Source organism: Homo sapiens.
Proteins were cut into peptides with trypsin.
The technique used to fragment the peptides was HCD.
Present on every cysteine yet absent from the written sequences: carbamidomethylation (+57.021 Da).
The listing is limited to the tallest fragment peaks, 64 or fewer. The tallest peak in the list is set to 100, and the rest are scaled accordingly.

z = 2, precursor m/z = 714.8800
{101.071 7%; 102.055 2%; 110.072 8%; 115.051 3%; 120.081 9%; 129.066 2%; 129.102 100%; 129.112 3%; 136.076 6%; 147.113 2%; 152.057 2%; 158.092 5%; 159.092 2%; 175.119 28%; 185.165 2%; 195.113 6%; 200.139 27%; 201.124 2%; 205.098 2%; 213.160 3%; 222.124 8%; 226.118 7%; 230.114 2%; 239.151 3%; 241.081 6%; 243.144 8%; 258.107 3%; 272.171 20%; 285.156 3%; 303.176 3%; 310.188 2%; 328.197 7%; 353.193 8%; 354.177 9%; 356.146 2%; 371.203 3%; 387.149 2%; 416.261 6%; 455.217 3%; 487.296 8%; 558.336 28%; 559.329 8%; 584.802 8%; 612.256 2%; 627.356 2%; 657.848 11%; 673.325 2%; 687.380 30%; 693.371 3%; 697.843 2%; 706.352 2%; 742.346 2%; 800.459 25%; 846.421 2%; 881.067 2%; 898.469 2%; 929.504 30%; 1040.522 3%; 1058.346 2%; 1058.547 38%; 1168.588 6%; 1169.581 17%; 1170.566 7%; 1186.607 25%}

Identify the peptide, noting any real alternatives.
[+43.0058]-AKQEELEAALQR
Est. probability: 0.90

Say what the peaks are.
Q immonium at 101.071, E immonium at 102.055, b1 at 115.051, R immonium at 129.112, y1-NH3 at 158.092, y1 at 175.119, b2-NH3 at 226.118, QE-CO internal at 230.114, b2 at 243.144, QE internal at 258.107, y2 at 303.176, b3-H2O at 353.193, b3-NH3 at 354.177, b3 at 371.203, QEE internal at 387.149, y3 at 416.261, y4 at 487.296, y5 at 558.336, y10-H2O 2+ at 584.802, b5-NH3 at 612.256, y11 2+ at 657.848, y6 at 687.380, precursor-NH3 2+ at 706.352, y7 at 800.459, y8 at 929.504, y9-H2O at 1040.522, y9 at 1058.547, y10-H2O at 1168.588, y10-NH3 at 1169.581, y10 at 1186.607

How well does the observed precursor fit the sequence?
We calculate m/z 714.8757, so the error is +6.0 ppm.

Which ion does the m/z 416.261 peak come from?
The peak at m/z 416.261 is y3: the last 3 residues (LQR), charge 1+.

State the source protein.
Keratin, type II cytoskeletal 7 (KRT7, P08729), residues 352 to 363.

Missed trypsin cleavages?
Yes: after K2 (1 in all).